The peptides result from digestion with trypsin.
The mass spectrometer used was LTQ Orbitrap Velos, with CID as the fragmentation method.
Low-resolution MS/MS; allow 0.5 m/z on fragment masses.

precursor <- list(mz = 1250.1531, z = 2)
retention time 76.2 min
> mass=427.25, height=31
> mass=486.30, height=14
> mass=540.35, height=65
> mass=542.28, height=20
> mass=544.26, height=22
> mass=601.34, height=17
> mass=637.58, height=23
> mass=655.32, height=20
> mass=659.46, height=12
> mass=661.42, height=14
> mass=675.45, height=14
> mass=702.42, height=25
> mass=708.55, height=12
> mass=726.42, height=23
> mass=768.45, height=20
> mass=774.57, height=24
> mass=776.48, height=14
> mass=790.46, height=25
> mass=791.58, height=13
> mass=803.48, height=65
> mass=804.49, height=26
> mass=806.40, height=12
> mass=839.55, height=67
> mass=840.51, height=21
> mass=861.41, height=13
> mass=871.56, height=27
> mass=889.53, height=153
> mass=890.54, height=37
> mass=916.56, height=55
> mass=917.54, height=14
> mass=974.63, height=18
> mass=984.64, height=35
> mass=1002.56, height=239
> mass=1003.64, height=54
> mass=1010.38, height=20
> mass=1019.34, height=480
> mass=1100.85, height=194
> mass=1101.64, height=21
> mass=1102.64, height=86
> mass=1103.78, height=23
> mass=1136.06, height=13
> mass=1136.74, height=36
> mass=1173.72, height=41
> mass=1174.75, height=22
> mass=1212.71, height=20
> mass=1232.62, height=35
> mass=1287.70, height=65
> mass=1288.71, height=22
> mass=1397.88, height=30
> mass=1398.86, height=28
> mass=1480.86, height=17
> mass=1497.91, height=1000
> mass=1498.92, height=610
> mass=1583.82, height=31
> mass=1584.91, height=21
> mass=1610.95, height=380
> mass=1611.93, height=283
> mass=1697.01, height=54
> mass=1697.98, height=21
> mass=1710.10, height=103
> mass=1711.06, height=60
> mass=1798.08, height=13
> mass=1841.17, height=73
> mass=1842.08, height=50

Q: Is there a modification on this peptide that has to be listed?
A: No, none to report.

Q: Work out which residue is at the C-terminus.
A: That is arginine (R).

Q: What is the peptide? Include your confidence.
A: DIAYPVMVLPINAWLTTDDPVR - 0.99

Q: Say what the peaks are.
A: 486.30: y4, 542.28: b5-H2O, 601.34: y5, 659.46: b6, 702.42: y6, 790.46: b7, 791.58: b7 13C, 803.48: y7, 804.49: y7 13C, 871.56: b8-H2O, 889.53: b8, 890.54: b8 13C, 916.56: y8, 917.54: y8 13C, 984.64: b9-H2O, 1002.56: b9, 1003.64: b9 13C, 1019.34: y18++, 1100.85: y19++, 1102.64: y9, 1103.78: y9 13C, 1173.72: y10, 1174.75: y10 13C, 1212.71: b11, 1287.70: y11, 1288.71: y11 13C, 1397.88: b13, 1398.86: b13 13C, 1480.86: y13-NH3, 1497.91: y13, 1498.92: y13 13C, 1583.82: b14, 1584.91: b14 13C, 1610.95: y14, 1611.93: y14 13C, 1697.01: b15, 1697.98: b15 13C, 1710.10: y15, 1711.06: y15 13C, 1798.08: b16, 1841.17: y16, 1842.08: y16 13C

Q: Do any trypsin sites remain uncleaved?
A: None present.

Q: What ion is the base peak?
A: m/z: 1497.91 | Ion: y13 | Description: the last 13 residues (PINAWLTTDDPVR), charge 1+